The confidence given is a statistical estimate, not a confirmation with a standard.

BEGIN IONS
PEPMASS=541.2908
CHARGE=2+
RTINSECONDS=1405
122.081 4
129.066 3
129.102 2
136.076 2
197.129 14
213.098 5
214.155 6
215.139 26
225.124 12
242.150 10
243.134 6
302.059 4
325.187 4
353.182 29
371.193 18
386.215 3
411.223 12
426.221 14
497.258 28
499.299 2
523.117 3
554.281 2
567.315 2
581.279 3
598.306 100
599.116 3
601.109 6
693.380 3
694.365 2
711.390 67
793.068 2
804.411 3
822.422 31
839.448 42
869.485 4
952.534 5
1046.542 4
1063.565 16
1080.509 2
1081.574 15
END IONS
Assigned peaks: int AG (129.066), y2 (213.098), int LQ-CO (214.155), a2 (215.139), b2-H2O (225.124), int LQ (242.150), b2 (243.134), b3-H2O (353.182), b3 (371.193), int TAGR (386.215), y8-H2O(2+) (411.223), y4 (426.221), y5 (497.258), b5-H2O (567.315), y6-NH3 (581.279), y6 (598.306), y7-H2O (693.380), y7-NH3 (694.365), y7 (711.390), y8-NH3 (822.422), y8 (839.448), b8 (869.485), y9 (952.534), precursor (1081.574)
Peptide matches:
  ELQITAGRHG, confident, 99%
Modifications: none | Theoretical neutral mass: 1080.5676 Da | Share of listed intensity explained: 86% | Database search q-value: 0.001 | Termini: one end was not made by the enzyme

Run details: Species sampled: Escherichia coli. Sample conditions: material: SDS-PAGE gel band of in vitro translated DHFR (PURE system); extract: in-gel Asp-N digest. The digesting enzyme was Asp-N. Instrument for these spectra: Orbitrap Exploris 480.